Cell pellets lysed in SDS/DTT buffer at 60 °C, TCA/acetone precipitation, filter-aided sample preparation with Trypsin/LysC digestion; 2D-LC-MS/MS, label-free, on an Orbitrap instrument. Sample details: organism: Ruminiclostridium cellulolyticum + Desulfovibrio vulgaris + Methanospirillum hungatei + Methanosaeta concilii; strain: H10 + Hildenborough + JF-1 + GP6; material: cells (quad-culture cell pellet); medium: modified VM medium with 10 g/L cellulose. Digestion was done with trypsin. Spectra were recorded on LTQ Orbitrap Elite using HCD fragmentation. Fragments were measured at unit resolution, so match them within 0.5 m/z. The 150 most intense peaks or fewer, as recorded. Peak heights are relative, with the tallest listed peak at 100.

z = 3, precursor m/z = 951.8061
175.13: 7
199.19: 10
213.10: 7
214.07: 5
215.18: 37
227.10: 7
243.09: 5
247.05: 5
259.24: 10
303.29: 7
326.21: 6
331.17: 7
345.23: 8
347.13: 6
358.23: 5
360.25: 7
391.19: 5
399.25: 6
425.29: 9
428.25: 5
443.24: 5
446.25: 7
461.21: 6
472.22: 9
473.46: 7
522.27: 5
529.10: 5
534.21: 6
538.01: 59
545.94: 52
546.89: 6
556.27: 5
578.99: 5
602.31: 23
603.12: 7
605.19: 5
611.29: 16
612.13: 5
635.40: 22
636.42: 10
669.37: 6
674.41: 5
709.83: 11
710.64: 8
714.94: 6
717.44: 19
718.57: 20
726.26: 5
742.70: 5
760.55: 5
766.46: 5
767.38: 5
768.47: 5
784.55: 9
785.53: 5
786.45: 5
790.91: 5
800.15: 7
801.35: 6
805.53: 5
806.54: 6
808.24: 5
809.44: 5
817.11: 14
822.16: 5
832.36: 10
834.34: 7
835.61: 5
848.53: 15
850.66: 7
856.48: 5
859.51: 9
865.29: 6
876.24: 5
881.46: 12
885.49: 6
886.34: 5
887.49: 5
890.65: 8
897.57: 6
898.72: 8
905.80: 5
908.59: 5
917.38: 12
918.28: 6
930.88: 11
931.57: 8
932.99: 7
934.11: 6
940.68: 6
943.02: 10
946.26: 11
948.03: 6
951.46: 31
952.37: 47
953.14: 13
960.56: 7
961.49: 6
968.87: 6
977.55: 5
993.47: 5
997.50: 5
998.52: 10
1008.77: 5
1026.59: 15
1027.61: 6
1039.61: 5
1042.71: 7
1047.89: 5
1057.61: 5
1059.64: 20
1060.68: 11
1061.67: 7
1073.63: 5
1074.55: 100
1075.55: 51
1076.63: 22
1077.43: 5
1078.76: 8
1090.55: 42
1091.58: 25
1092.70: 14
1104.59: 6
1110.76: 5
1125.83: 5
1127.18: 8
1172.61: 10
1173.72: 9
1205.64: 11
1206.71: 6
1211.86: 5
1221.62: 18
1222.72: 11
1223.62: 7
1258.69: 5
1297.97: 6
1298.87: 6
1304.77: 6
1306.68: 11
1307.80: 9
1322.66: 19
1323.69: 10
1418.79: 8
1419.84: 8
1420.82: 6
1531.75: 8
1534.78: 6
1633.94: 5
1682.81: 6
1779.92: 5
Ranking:
1) YKELTPDLVIMDITM[+15.9949]PEMDGVTAVR (85%)
2) YKELTPDLVIMDITMPEM[+15.9949]DGVTAVR (15%)
Same sequence; the site is what is uncertain.
PTMs: oxidation on M15; Intensity explained: 36%; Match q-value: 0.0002
Annotated peaks under the best match: 175.13 = y1, 345.23 = y3, 446.25 = y4, 538.01 = y10²⁺, 602.31 = y6, 603.12 = y6 M+1, 611.29 = y11²⁺, 635.40 = b5, 636.42 = b5 M+1, 717.44 = y7, 718.57 = y13²⁺, 766.46 = b13²⁺, 817.11 = b14²⁺, 848.53 = y8, 881.46 = b15-H2O²⁺, 890.65 = b15²⁺, 960.56 = b8, 977.55 = y9, 1059.64 = b9, 1060.68 = b9 M+1, 1074.55 = y10, 1075.55 = y10 M+1, 1172.61 = b10, 1173.72 = b10 M+1, 1221.62 = y11, 1222.72 = y11 M+1, 1322.66 = y12, 1323.69 = y12 M+1, 1418.79 = b12, 1419.84 = b12 M+1, 1531.75 = b13, 1779.92 = b15